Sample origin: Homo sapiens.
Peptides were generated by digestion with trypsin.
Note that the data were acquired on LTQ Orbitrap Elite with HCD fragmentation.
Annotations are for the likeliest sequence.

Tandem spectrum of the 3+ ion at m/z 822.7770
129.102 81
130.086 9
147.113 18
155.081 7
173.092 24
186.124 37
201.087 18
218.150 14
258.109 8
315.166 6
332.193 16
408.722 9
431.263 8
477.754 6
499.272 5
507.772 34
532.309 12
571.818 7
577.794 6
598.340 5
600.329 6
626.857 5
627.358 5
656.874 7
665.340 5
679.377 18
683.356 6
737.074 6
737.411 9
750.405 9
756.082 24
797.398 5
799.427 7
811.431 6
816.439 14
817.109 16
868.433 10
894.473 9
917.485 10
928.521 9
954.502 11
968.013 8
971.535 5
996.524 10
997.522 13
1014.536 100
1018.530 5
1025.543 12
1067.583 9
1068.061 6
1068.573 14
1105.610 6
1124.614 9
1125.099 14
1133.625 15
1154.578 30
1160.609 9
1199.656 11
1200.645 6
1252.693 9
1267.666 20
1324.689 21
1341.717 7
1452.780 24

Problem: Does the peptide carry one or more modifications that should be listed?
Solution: No.

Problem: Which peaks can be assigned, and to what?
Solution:
* 147.113 = y1
* 218.150 = y2
* 332.193 = y3
* 431.263 = y4
* 532.309 = y5
* 679.377 = y6
* 816.439 = y7
* 408.722 = y7 2+
* 917.485 = y8
* 1014.536 = y9
* 507.772 = y9 2+
* 571.818 = y10 2+
* 1199.656 = y11
* 600.329 = y11 2+
* 656.874 = y12 2+
* 971.535 = y18 2+
* 737.074 = y21 3+
* 1133.625 = y22 2+
* 756.082 = y22 3+
* 201.087 = b2
* 258.109 = b3
* 1025.543 = b11
* 1154.578 = b12
* 577.794 = b12 2+
* 1267.666 = b13
* 1324.689 = b14
* 1452.780 = b15
* 894.473 = b18 2+
* 968.013 = b19 2+
* 1018.530 = b20 2+
* 1068.061 = b21 2+
* 1125.099 = b22 2+
* 1160.609 = b23 2+
* 129.102 = y1-H2O
* 130.086 = y1-NH3
* 315.166 = y3-NH3
* 996.524 = y9-H2O
* 997.522 = y9-NH3
* 1124.614 = y10-H2O
* 173.092 = a2
* 817.109 = precursor-NH3 3+
* 155.081 = internal GP
* 186.124 = internal GK
* 683.356 = internal PTHFTV
* 737.411 = y21 3+ isotope

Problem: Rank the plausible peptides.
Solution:
  AEGPGLSRTGVELGKPTHFTVNAK	99%